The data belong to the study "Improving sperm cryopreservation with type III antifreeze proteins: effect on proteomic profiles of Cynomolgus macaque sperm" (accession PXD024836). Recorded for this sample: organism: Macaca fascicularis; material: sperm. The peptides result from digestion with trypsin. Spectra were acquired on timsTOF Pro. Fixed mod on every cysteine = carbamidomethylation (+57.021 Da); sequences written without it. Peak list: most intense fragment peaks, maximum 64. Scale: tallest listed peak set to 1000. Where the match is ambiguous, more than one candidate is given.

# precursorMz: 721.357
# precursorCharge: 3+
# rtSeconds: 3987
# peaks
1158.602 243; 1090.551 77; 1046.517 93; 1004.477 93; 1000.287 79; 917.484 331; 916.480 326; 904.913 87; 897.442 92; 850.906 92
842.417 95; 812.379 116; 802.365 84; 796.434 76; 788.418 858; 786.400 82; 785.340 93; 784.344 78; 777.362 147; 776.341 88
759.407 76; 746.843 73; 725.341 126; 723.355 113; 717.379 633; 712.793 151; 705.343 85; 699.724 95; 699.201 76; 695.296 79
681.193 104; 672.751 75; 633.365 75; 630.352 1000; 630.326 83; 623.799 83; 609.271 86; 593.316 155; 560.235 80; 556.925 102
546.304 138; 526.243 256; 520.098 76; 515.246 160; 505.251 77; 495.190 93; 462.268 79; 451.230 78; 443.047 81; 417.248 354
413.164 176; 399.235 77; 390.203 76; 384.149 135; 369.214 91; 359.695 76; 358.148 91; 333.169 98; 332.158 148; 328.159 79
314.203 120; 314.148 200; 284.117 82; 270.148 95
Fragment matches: y4 = 462.27 | y6 = 630.35 | y7 = 717.38 | y8 = 788.42 | y9 = 916.48 | y11 = 1158.60 | b3 = 332.16 | b9 = 1004.48 | y15-NH3^2 = 777.36 | y16-NH3^2 = 850.91 | b3-H2O = 314.15 | int(SLI) = 314.20 | int(EPAD) = 413.16 | int(PADLE) = 526.24 | y9 isotope = 917.48
Suggested sequence: MSLIFEPADLEQASPATVSR, probability 0.90
PTMs: none; Elemental formula: C94H152N24O32S; Theoretical neutral mass: 2161.0725 Da; Share of listed intensity explained: 49%; Backbone bonds with an ion: 7 of 19; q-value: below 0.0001; Neutral mass: 2161.049 Da